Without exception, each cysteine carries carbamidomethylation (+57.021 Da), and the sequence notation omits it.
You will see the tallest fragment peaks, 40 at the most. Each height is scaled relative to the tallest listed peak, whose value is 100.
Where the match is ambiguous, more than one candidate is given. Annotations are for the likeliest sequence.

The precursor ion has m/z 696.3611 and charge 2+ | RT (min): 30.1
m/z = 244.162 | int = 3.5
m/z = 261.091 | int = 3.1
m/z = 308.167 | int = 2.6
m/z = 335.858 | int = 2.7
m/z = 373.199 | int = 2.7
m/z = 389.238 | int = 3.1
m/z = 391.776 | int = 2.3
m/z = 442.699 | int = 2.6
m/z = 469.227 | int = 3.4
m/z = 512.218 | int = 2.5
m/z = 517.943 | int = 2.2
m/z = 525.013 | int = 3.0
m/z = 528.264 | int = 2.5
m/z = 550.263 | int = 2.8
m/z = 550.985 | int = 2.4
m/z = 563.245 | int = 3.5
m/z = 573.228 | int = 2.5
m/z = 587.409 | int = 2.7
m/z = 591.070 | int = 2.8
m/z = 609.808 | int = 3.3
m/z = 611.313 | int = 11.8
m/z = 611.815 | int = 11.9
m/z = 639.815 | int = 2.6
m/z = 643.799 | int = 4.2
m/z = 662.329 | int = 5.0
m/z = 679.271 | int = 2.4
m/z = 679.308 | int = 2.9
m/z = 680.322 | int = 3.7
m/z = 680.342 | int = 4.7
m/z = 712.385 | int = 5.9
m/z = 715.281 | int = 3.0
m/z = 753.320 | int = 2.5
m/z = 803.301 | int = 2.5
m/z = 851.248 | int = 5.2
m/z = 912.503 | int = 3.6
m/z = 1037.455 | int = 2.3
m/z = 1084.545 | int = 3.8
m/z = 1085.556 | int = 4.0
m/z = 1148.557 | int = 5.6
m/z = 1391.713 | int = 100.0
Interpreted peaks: 244.16 is y2 | 712.39 is y6 | 912.50 is y8 | 1084.55 is y10 | 611.31 is y11^2 | 639.82 is y12^2 | 308.17 is b3 | 680.34 is b7 | 1148.56 is b11 | 662.33 is b7-H2O | 1391.71 is p | 469.23 is internal-PLEE | 611.82 is y11^2 isotope | 1085.56 is y10 isotope
Best candidate: LGHGDTVPLEEPK
ID confidence: 0.99
Formula: C61H98N16O21
Intensity explained: 69%
Measured neutral mass: 1390.708 Da

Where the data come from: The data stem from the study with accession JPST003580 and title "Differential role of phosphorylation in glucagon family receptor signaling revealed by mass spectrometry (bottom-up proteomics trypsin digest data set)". Derived from Homo sapiens. Sample details: strain: FreeStyle 293-F; material: cells; treatment: biotinylated GCGR antagonist; dose: 1 µM; time: 10 min. Digestion: trypsin.